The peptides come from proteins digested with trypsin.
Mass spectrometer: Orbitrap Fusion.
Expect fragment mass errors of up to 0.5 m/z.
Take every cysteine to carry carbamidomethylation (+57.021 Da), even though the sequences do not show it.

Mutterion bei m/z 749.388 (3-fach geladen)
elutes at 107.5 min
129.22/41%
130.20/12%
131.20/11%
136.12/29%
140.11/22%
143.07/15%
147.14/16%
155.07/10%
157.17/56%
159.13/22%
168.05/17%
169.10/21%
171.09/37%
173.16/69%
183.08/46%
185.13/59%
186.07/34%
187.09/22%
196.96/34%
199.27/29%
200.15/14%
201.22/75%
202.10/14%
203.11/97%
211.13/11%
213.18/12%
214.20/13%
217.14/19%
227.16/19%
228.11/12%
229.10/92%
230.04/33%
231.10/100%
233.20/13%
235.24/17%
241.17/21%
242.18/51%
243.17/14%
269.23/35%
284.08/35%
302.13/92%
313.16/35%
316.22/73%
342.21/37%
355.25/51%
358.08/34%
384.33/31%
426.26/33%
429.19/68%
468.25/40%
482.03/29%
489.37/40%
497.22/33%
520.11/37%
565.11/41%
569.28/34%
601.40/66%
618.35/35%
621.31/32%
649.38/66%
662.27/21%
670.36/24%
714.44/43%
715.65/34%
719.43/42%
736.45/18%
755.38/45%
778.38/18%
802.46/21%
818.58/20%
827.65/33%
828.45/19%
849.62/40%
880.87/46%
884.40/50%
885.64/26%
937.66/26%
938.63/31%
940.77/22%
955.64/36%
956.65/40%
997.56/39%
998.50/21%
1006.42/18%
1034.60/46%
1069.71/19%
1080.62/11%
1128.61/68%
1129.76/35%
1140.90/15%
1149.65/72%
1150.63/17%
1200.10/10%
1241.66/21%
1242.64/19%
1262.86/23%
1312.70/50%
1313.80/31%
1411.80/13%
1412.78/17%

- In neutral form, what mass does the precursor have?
  Using (m/z − 1.00728) × 3, the mass is 2245.142 Da.

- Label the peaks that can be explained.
  - b_2, 231.10
- a_2, 203.11
- b_3, 302.13
- y_3++, 173.16
- y_10, 1128.61
- y_8, 884.40
- y_12, 1312.70
- y_16++, 880.87
- y_7, 755.38
- y_10++, 565.11
- y_9, 997.56
- y_10 M+1, 1129.76
- y_6, 618.35
- b_3-H2O, 284.08
- y_11++, 621.31
- y_12 M+1, 1313.80
- imm Y, 136.12
- y_17++, 937.66
- y_11, 1241.66
- y_9 M+1, 998.50
- y_11 M+1, 1242.64
- y_13, 1411.80
- b_2-H2O, 213.18

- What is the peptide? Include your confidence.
  TEAALADYVALMIEHSVSAVR, probability 0.99

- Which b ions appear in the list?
  b2 and b3.

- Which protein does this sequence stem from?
  Exopolyphosphatase 2 (MSMEG_5413, A0R3B6), residues 60 to 80.

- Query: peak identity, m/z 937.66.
  mz=937.66; ion=y_17++; description=the last 17 residues (LADYVALMIEHSVSAVR), charge 2+